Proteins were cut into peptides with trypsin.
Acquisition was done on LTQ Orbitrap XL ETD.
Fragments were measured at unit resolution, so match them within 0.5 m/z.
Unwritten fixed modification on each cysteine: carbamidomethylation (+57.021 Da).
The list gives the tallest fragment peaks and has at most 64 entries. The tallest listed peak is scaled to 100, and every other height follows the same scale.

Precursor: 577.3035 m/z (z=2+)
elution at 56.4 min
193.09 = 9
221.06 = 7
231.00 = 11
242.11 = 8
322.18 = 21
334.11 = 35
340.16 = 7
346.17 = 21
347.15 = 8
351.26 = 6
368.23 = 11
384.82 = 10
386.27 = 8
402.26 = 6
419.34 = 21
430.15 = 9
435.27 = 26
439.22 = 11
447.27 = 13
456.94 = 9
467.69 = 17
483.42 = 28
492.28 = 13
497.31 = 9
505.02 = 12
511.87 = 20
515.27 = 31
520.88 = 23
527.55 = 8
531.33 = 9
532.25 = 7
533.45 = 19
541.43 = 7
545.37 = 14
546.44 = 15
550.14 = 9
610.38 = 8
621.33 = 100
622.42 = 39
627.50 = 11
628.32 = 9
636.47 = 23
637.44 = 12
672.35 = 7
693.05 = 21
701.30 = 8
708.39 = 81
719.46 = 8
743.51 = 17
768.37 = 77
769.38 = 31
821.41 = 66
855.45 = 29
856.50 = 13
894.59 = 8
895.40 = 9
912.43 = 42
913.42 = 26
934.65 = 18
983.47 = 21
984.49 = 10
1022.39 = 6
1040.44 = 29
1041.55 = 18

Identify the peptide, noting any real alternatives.
IGAGSFGEIFR, 99%

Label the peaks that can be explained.
242.11: b3+
322.18: y2+
368.23: b5-H2O+
384.82: y6++
386.27: b5+
435.27: y3+
456.94: y8++
492.28: y9++
515.27: b6-H2O+
520.88: y10++
621.33: y5+
622.42: y5+ M+1
701.30: b8-H2O+
719.46: b8+
768.37: y6+
769.38: y6+ M+1
855.45: y7+
856.50: y7+ M+1
895.40: y8-NH3+
912.43: y8+
913.42: y8+ M+1
983.47: y9+
984.49: y9+ M+1
1022.39: y10-H2O+
1040.44: y10+
1041.55: y10+ M+1

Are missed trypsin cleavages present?
None present.

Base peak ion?
You are looking at y5+ at m/z 621.33, which corresponds to the last 5 residues (GEIFR), charge 1+.